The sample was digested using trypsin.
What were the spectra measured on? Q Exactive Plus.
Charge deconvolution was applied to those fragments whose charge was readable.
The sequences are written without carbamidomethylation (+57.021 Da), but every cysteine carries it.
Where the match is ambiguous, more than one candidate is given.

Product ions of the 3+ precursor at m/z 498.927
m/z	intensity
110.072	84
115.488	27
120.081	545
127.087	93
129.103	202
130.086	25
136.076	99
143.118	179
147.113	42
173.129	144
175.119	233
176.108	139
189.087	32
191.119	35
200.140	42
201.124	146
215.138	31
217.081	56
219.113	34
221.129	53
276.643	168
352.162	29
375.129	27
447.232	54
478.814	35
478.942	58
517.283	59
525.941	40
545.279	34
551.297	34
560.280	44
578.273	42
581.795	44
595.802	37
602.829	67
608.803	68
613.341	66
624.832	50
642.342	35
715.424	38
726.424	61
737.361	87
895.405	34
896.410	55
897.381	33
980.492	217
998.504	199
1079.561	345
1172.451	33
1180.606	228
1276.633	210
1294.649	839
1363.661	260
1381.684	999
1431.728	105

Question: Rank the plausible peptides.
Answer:
* LSNTVSRPYGGTSR - 0.99

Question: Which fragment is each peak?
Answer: 175.119 -> y1+ | 737.361 -> y7+ | 447.232 -> y8++ | 980.492 -> y9+ | 1079.561 -> y10+ | 1180.606 -> y11+ | 1294.649 -> y12+ | 1381.684 -> y13+ | 201.124 -> b2+ | 1276.633 -> y12-H2O+ | 1363.661 -> y13-H2O+ | 608.803 -> b12-NH3++ | 173.129 -> a2+ | 189.087 -> internal TS | 136.076 -> imm. Y

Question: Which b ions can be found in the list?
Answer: b2.

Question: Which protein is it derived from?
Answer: DNA helicase II (uvrD_1, A0A0D6IXH2), residues 648 to 661 (other genes whose proteins hold it: 2).